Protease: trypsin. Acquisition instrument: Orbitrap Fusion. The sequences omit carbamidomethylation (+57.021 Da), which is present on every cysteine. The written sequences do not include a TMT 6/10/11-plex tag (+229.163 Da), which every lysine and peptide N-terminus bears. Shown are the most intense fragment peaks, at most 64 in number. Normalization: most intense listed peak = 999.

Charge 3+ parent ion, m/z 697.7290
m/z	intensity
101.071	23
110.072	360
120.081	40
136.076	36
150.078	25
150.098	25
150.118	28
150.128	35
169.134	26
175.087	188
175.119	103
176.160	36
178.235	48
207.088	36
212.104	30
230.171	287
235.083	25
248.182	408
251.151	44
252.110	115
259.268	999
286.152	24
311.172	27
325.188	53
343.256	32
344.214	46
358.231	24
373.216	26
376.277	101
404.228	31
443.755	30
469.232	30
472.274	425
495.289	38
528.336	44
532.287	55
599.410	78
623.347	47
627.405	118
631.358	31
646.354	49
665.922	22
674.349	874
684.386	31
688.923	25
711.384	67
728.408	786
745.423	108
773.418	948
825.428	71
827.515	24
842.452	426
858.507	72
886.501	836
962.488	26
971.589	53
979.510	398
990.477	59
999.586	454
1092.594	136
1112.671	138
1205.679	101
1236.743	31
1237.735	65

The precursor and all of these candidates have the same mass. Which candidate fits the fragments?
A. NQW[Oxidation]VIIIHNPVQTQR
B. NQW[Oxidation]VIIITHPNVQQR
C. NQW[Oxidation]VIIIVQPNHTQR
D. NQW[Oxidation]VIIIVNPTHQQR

Option A. Ion types: b and y; matched: 16 for A, 11 for B, 12 for C and 11 for D.

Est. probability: 0.90
Peak identities: 101.071: imm Q, 110.072: imm H, 175.119: y1, 212.104: NP internal, 230.171: whole tag, 251.151: IH internal, 252.110: HN internal, 286.152: y2-17, 311.172: NPV internal, 325.188: PVQ internal, 344.214: b1, 404.228: y3, 472.274: b2, 532.287: y4, 631.358: y5, 646.354: a3, 674.349: b3, 711.384: y6-17, 728.408: y6, 745.423: a4, 773.418: b4, 825.428: y7-17, 842.452: y7, 858.507: a5, 886.501: b5, 962.488: y8-17, 971.589: a6, 979.510: y8, 999.586: b6, 1092.594: y9, 1112.671: b7, 1205.679: y10